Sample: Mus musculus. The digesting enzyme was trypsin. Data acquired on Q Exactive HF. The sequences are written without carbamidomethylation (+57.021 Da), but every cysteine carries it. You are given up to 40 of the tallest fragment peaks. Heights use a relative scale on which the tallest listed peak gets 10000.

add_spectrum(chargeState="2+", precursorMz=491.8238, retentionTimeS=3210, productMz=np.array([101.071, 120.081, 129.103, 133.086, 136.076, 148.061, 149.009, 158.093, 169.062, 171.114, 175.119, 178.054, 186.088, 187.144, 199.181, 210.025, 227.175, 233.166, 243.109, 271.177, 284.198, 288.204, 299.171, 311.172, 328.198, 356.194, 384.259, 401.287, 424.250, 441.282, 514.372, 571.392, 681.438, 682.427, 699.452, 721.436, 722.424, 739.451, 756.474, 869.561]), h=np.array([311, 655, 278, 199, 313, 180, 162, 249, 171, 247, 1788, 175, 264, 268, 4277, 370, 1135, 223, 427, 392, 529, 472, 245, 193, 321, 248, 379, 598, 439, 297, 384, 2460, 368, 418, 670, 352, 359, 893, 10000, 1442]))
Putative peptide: LLGQGLLLR
Probability correct: 99%
Modifications: none
Share of listed intensity explained: 84%
Cleavages seen: 8 of 8
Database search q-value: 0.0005
From protein: Eukaryotic translation initiation factor 3 subunit C (Eif3c, Q8R1B4)
Protein positions: 643-651
Observed mass: 981.633 Da
Stretches of unproven order: none
Assigned peaks: 175.119 is y1, 288.204 is y2, 401.287 is y3, 514.372 is y4, 571.392 is y5, 699.452 is y6, 756.474 is y7, 869.561 is y8, 227.175 is b2, 284.198 is b3, 158.093 is y1-NH3, 271.177 is y2-NH3, 384.259 is y3-NH3, 682.427 is y6-NH3, 739.451 is y7-NH3, 199.181 is a2, 171.114 is int LG, 186.088 is int GQ, 243.109 is int GQG, 299.171 is int LGQ, 356.194 is int LGQG, 101.071 is imm(Q)